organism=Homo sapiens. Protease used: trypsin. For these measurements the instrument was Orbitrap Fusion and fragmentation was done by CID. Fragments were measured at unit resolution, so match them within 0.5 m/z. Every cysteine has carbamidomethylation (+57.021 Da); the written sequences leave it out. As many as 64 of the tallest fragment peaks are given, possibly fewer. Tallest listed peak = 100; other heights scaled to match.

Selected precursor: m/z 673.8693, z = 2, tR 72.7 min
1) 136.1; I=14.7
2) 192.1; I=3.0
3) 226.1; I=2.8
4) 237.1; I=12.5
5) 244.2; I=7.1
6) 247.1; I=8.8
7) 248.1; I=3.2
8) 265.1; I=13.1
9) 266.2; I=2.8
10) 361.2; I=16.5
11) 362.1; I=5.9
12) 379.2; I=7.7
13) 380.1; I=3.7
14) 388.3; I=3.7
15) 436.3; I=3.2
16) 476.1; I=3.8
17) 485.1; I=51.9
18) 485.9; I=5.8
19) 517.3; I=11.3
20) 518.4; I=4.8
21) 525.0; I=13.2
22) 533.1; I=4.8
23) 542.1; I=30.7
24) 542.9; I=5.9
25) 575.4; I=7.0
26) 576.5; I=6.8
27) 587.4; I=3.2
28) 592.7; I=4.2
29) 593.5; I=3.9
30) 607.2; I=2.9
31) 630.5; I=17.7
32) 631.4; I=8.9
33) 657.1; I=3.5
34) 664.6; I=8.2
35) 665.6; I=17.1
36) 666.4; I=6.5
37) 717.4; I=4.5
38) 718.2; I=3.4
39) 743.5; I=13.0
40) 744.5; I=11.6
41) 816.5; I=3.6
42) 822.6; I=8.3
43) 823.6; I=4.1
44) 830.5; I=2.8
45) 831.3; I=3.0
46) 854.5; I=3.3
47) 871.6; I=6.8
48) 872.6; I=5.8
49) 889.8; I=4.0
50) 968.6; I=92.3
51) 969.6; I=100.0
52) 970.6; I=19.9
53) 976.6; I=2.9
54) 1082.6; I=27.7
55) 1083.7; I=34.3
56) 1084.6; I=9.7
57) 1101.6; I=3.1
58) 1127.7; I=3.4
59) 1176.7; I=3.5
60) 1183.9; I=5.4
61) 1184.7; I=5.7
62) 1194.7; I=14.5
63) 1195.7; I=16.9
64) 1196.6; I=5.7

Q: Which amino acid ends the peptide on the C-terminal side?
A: The residue is lysine (K).

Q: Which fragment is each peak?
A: 968.6 = y8, 485.1 = y8^2+, 542.1 = y9^2+, 1082.6 = y9, 630.5 = y5, 361.2 = b3-H2O, 265.1 = b2, 743.5 = y6, 237.1 = a2, 517.3 = y4, 631.4 = y5 isotope, 247.1 = b2-H2O, 379.2 = b3, 871.6 = y7, 518.4 = y4 isotope, 717.4 = b6, 388.3 = y3, 854.5 = y7-NH3, 436.3 = y7^2+, 830.5 = b7

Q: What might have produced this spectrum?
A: YTNPQLLEQLK, probability 99%

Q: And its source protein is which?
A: pre-mRNA 3' end processing protein WDR33 (WDR33, Q9C0J8), residues 550 to 560.

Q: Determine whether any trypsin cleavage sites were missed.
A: Zero.